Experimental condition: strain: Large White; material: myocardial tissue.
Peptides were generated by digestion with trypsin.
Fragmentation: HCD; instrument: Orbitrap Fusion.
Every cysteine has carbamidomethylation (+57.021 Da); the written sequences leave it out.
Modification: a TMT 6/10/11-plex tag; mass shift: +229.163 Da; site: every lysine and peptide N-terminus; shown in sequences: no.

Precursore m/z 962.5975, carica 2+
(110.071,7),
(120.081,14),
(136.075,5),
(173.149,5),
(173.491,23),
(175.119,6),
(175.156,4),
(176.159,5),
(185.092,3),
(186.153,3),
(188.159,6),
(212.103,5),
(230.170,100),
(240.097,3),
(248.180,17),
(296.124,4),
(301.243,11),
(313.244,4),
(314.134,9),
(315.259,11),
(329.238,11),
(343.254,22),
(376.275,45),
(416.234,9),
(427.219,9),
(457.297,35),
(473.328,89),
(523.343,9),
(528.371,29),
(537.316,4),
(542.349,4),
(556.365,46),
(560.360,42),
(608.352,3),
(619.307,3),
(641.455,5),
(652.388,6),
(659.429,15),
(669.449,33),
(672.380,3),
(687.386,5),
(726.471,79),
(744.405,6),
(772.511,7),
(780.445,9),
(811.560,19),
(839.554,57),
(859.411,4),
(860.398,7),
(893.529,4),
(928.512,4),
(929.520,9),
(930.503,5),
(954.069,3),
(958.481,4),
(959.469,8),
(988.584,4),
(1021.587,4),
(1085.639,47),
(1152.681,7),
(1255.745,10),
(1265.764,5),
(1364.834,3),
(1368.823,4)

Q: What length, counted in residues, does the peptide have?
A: Length: 14 residues.

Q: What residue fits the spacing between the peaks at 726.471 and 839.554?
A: Difference 113.083, in line with leucine or isoleucine (L/I) (residue mass 113.084).

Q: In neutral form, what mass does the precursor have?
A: (m/z − 1.00728) × 2 = 1923.180 Da.

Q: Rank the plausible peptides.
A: LNVIGIPSEIVSPK, secure

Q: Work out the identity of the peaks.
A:
y_1	376.275
y_2	473.328
y_3	560.360
y_4	659.429
y_5	772.511
y_7	988.584
y_8	1085.639
y_10	1255.745
y_11	1368.823
b_1	343.254
b_2	457.297
b_3	556.365
b_4	669.449
b_5	726.471
b_6	839.554
b_9	1152.681
b_10	1265.764
b_11	1364.834
y_3-H2O	542.349
a_1	315.259
a_3	528.371
a_4	641.455
a_6	811.560
int. PS	185.092
int. PSE-H2O	296.124
int. PSE	314.134
int. IPSE	427.219
cleaved tag	230.170

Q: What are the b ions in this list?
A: b1, b2, b3, b4, b5, b6, b9, b10 and b11.

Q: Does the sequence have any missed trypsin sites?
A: Zero.